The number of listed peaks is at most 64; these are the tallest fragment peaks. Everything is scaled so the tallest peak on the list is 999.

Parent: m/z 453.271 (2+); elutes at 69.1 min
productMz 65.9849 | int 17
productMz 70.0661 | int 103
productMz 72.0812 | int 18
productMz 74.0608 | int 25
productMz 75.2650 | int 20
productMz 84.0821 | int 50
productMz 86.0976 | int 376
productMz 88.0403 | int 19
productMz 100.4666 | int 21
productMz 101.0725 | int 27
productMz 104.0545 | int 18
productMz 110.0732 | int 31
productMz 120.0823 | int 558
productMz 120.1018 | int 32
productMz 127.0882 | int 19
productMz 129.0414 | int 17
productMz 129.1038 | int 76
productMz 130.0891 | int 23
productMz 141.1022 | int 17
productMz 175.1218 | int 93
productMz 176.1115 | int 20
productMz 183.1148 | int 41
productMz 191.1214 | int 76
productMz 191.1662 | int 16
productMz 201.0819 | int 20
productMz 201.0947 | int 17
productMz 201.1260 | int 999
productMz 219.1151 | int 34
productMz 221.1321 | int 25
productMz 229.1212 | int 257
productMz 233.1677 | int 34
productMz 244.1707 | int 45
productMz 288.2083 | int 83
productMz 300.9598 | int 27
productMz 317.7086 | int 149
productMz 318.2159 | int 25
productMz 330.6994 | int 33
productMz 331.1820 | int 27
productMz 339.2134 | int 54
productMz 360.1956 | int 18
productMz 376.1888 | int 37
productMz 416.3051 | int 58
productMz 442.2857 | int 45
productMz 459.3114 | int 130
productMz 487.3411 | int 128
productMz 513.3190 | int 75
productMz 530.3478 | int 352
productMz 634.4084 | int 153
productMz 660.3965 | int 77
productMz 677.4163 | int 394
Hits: {"VEFNIRK": "55%"}
Explained peaks: 201.1260 is a2+, 120.0823 is immonium F, 677.4163 is y5+, 86.0976 is immonium L/I, 530.3478 is y4+, 229.1212 is b2+, 660.3965 is y5-NH3+, 129.1038 is y1-H2O+, 513.3190 is y4-NH3+, 416.3051 is y3+, 339.2134 is y5++, 84.0821 is immonium K-NH3, 376.1888 is b3+, 330.6994 is y5-NH3++, 130.0891 is y1-NH3+, 72.0812 is immonium V

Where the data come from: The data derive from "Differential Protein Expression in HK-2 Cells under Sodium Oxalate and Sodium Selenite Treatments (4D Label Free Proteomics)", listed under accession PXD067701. Species sampled: Homo sapiens. Human proximal tubular HK-2 cells were exposed to sodium oxalate (with sodium selenite also studied) to investigate oxalate-induced injury and ferroptosis by label-free proteomics. These runs hold untreated HK-2 cells and sodium oxalate-treated cells, three replicates each. Experimental condition: strain: HK-2; material: cells; treatment: sodium oxalate. Digestion was done with trypsin. MS/MS on Q Exactive, fragmentation by HCD.